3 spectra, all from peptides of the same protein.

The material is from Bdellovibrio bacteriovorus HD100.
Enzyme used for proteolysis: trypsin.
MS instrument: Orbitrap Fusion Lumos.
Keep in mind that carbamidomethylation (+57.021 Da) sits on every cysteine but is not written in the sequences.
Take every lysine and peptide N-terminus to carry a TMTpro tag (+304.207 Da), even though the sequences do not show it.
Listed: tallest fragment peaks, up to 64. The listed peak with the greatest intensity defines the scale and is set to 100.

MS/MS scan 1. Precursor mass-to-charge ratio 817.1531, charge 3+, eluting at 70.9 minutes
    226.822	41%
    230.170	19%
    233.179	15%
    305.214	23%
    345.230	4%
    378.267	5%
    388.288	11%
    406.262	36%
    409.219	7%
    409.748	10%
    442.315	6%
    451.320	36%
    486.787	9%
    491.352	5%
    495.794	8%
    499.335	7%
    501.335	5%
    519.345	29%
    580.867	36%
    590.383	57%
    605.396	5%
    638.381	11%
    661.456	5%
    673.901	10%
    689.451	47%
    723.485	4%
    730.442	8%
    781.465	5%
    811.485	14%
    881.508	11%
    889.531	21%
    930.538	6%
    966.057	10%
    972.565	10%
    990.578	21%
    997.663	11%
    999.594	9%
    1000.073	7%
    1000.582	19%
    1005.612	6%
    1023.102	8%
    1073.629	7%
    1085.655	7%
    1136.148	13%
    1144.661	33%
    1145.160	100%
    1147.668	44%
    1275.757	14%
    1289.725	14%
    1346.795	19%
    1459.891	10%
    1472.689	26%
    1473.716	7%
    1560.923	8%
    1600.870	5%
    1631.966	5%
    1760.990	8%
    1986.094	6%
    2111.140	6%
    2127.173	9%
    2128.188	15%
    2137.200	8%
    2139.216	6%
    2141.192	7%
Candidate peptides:
1. TIAVEATLADYNKK (almost certain)
Matched peaks: whole tag (305.214); a1 (378.267); b1 (406.262); y2²⁺ (442.315); y1 (451.320); a2 (491.352); y3²⁺ (499.335); b2-H2O (501.335); b2 (519.345); y4²⁺ (580.867); b3 (590.383); y5²⁺ (638.381); a4 (661.456); y6²⁺ (673.901); b4 (689.451); y7²⁺ (730.442); prec-NH3³⁺ (811.485); b6 (889.531); y11²⁺ (930.538); y12²⁺ (966.057); b7-H2O (972.565); b7 (990.578); y3 (997.663); b13²⁺ (1000.073); b8-H2O (1085.655); y5 (1275.757); b10 (1289.725); y6 (1346.795); y8 (1560.923); y9 (1631.966); y10 (1760.990)

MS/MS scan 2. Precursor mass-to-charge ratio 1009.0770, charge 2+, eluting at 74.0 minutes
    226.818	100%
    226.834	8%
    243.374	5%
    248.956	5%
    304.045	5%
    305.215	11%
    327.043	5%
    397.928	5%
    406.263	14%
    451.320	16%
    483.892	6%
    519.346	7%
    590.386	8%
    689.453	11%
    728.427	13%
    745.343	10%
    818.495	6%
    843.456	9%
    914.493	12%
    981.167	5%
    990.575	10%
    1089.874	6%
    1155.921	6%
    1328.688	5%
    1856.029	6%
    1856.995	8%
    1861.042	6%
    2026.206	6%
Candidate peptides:
1. TIAVEATLADYNK (almost certain)
Matched peaks: whole tag (305.215); b1 (406.263); y1 (451.320); b2 (519.346); b3 (590.386); b4 (689.453); y3 (728.427); b5 (818.495); y4 (843.456); y5 (914.493); b7 (990.575)

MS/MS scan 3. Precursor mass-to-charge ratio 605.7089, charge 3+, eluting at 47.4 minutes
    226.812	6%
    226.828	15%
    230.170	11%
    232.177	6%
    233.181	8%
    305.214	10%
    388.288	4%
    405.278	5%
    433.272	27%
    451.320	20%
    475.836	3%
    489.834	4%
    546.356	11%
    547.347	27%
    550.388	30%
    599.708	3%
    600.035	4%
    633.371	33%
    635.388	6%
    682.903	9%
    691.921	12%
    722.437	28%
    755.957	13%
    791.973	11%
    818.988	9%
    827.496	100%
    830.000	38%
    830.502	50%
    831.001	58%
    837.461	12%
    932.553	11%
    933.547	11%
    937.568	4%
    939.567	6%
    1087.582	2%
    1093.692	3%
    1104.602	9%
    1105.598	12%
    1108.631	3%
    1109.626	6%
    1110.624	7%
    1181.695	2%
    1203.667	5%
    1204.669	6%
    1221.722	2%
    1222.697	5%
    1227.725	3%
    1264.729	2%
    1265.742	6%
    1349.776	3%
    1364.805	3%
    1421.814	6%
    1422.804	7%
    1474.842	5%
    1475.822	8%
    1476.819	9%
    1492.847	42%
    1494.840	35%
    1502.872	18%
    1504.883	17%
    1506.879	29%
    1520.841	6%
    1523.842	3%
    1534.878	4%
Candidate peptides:
1. QLKDGDVK (almost certain)
Matched peaks: whole tag (305.214); a1 (405.278); b1 (433.272); y1 (451.320); b3²⁺ (489.834); b2 (546.356); b4²⁺ (547.347); y2 (550.388); prec-H2O³⁺ (599.708); prec-NH3³⁺ (600.035); b6²⁺ (633.371); y6²⁺ (635.388); b7²⁺ (682.903); y7²⁺ (691.921); y4 (722.437); y5 (837.461); b4 (1093.692); b6 (1265.742); b7 (1364.805)

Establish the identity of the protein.
Molybdopterin oxidoreductase, iron-sulfur binding subunit (hmoA, Q6MML9).

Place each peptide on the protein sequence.
TIAVEATLADYNK (748-760), TIAVEATLADYNKK (748-761), QLKDGDVK (950-957).

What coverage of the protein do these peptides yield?
Sequence coverage: 22/1033 residues, 2%.